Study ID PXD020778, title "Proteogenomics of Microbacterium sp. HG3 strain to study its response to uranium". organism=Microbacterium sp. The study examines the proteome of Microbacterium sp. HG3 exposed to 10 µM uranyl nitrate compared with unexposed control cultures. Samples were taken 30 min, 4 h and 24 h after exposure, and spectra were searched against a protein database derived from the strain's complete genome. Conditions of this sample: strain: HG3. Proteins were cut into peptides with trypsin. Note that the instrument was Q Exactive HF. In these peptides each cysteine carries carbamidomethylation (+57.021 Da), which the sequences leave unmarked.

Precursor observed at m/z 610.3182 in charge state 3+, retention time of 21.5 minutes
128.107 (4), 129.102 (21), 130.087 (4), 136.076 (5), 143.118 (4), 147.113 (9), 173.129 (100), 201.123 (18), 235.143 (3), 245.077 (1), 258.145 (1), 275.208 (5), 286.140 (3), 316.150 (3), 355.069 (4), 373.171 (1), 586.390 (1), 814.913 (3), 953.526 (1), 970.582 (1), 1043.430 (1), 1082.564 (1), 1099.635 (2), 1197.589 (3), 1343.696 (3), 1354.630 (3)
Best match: SLN[Deamidated]GIDEENNRPTLKK
Posterior probability: 0.99
Modified residues: deamidation on N3
Formula: C76H129N23O29
Calculated mass: 1827.9327 Da
Share of listed intensity explained: 85%
Bond coverage: 9 of 15
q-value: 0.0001
Source protein: 30S ribosomal protein S9 (rpsI, A0ACD4B938)
Residues: 116-131
Assignments: 129.102: y1-H2O; 130.087: y1-NH3; 147.113: y1; 173.129: a2; 201.123: b2; 245.077: DE internal; 275.208: y2; 286.140: LN[Deamidated]G internal; 316.150: b3; 373.171: b4; 586.390: y5; 814.913: y14++; 970.582: y8; 1099.635: y9; 1343.696: y11